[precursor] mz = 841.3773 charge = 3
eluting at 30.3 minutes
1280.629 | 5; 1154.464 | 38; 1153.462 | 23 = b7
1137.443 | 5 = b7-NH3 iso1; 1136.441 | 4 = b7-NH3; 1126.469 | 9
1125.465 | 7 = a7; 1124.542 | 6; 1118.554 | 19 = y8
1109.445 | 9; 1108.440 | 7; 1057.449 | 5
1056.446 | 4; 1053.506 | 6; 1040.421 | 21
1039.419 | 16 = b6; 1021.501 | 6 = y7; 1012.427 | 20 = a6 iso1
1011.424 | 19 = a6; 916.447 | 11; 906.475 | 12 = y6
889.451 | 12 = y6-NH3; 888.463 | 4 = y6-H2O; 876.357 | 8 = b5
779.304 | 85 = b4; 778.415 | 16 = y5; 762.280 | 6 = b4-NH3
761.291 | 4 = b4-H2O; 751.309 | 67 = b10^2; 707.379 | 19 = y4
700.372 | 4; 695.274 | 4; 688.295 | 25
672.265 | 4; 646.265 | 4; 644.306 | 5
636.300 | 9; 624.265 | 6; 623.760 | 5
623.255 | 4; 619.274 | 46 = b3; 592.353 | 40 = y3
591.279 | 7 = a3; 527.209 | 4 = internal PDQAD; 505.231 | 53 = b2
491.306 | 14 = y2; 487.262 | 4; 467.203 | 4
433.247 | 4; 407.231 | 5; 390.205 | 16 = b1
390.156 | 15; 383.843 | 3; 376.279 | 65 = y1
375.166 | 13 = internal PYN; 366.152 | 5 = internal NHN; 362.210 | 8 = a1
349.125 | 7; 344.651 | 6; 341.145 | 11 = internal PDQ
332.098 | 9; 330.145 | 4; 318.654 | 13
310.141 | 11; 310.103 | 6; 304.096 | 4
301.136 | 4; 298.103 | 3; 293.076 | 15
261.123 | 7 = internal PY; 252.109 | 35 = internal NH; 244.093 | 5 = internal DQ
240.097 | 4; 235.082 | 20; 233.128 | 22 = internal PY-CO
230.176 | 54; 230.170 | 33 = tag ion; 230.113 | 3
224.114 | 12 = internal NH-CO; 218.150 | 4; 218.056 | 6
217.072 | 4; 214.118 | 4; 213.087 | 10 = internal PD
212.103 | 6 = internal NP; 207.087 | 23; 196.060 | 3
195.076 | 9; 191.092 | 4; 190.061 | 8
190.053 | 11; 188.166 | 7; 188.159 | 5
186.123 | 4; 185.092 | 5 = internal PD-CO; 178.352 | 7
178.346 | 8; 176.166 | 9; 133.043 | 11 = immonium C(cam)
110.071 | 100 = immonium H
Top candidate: [TMT6plex]-C[Carbamidomethyl]DNC[Carbamidomethyl]PYNHNPDQADTDK[TMT6plex]
Estimated probability: 0.90
PTMs: a TMT 6/10/11-plex tag on the N-terminus, carbamidomethylation on C1, carbamidomethylation on C4 and a TMT 6/10/11-plex tag on K17 | Molecular formula: C97[13C]8H158N28[15N]2O38S2 | Precursor error: +3.8 ppm | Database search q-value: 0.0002 | Taxon: Mus musculus | Precursor neutral mass: 2521.110 Da | Residues whose order the peaks leave open: H8-N9

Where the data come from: Organisms in this study: Homo sapiens and Mus musculus. Enzyme used for proteolysis: trypsin. The instrument in this experiment was LTQ Orbitrap; ions were fragmented by HCD.